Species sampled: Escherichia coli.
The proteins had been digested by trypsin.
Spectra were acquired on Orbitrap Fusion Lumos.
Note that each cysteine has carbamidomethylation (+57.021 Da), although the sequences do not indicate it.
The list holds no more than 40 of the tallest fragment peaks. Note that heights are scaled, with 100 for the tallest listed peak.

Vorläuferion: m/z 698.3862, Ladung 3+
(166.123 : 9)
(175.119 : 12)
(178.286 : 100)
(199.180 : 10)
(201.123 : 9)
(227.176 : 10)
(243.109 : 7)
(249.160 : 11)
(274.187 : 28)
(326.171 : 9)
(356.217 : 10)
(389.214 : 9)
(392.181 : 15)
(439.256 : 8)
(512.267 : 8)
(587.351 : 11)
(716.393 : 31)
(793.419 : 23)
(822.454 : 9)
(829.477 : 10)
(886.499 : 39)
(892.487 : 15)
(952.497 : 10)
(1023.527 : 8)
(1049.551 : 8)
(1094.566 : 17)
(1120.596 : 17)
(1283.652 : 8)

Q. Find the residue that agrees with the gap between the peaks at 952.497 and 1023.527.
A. It works out to 71.030, which fits alanine (A) (residue mass 71.037).

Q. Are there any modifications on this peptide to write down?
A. Negative.

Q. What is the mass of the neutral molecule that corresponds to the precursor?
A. (m/z − 1.00728) × 3 = 2092.137 Da.

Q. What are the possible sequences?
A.
#1 VPVINPNSMAALGIEVVDVR, probability 99%

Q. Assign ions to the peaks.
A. 175.119 (y1) | 274.187 (y2) | 389.214 (y3) | 587.351 (y5) | 716.393 (y6) | 829.477 (y7) | 886.499 (y8) | 952.497 (b9) | 1023.527 (b10) | 1094.566 (b11)

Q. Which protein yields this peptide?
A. Modulator of FtsH protease HflC (hflC, P0ABC5), residues 190 to 209.

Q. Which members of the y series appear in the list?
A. y1, y2, y3, y5, y6, y7 and y8.

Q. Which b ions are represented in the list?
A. b9, b10 and b11.

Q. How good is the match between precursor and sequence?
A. m/z (calc) = 698.3856; error = +0.8 ppm.